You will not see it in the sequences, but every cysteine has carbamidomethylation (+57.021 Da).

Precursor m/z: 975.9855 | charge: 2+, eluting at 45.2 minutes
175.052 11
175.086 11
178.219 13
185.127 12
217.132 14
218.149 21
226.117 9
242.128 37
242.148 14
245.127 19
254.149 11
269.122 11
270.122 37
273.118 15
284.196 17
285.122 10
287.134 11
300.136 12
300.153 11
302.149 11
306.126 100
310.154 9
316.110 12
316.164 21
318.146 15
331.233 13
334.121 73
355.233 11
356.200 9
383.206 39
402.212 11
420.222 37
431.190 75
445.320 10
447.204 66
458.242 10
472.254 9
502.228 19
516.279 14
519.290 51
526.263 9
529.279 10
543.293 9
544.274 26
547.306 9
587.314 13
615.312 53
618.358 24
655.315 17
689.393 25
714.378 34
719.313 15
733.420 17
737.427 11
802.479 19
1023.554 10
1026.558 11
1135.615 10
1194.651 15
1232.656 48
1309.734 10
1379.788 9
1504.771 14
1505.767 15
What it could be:
  M(+15.99)WISNAPFADIAVVW(+15.99)AK: more likely than not, 65%
  MW(+15.99)ISNAPFADIAVVW(+15.99)AK: less likely, 25%
From protein: glutaryl-CoA dehydrogenase (ETF) (Fjoh_1290, A5FKE5); Protein's organism: Flavobacterium johnsoniae; Precursor neutral mass: 1949.956 Da
Assignments (first sequence):
  306.126 a_2
  431.190 int. PFAD
  334.121 b_2
  447.204 b_3
  615.312 int. PFADIA
  519.290 y_4
  1232.656 y_11
  383.206 b_3-CH4SO
  420.222 y_3
  270.122 b_2-CH4SO
  544.274 int. PFADI
  689.393 y_6
  618.358 y_5
  218.149 y_2
  316.164 int. APF
  802.479 y_7
  655.315 b_6-CH4SO
  284.196 int. IAV
  273.118 int. SNA
  719.313 b_6
  1505.767 y_14+i
  1504.771 y_14
  316.110 b_2-H2O
  402.212 y_3-H2O
  300.153 int. ADI
  1135.615 y_10
  472.254 int. AVVW(+15.99)

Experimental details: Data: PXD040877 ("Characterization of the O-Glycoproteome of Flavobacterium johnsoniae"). The sample comes from Flavobacterium johnsoniae UW101. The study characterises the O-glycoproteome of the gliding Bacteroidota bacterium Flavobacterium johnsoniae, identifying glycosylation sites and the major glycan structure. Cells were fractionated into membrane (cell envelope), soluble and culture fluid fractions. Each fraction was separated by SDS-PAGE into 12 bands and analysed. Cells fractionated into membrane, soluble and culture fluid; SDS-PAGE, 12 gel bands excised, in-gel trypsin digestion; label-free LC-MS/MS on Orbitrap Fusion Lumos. The sample: strain: UW101; material: soluble fraction; extract: SDS-PAGE gel bands, trypsin digest. The protease here was trypsin. MS instrument: Orbitrap Fusion Lumos.